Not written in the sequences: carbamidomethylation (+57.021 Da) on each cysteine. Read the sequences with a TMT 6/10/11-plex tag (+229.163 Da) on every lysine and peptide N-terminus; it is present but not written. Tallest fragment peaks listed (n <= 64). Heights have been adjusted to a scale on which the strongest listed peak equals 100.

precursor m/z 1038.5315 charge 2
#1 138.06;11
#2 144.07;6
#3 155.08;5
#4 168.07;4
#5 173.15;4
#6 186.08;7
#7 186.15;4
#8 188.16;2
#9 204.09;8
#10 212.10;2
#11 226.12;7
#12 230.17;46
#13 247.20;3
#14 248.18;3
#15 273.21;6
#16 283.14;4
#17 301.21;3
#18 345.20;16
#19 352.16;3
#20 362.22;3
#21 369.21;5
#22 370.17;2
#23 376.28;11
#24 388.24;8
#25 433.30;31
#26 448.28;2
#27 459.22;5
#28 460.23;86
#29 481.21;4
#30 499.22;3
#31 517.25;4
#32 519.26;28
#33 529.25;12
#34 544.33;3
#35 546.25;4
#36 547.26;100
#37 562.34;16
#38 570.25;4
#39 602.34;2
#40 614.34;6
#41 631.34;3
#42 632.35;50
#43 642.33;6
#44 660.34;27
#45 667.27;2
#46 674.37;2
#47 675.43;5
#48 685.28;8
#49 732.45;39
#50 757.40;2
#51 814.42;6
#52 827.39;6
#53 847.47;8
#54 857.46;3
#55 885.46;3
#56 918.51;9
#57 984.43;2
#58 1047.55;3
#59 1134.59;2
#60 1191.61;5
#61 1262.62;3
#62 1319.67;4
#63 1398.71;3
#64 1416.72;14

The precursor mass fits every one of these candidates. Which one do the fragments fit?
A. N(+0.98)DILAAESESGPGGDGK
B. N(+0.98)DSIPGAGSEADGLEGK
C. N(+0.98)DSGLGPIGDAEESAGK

B, namely N(+0.98)DSIPGAGSEADGLEGK.

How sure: 0.99
Peak identities: 155.08 -> internal PG, 226.12 -> internal PGA, 230.17 -> tag ion, 283.14 -> internal PGAG, 345.20 -> b1, 370.17 -> internal PGAGS, 376.28 -> y1, 433.30 -> y2, 460.23 -> b2, 499.22 -> internal PGAGSE, 519.26 -> a3, 529.25 -> b3-H2O, 544.33 -> y3-H2O, 547.26 -> b3, 562.34 -> y3, 632.35 -> a4, 642.33 -> b4-H2O, 660.34 -> b4, 675.43 -> y4, 732.45 -> y5, 757.40 -> b5, 814.42 -> b6, 847.47 -> y6, 857.46 -> a7, 885.46 -> b7, 918.51 -> y7, 1047.55 -> y8, 1134.59 -> y9, 1191.61 -> y10, 1319.67 -> y12, 1398.71 -> y13-H2O, 1416.72 -> y13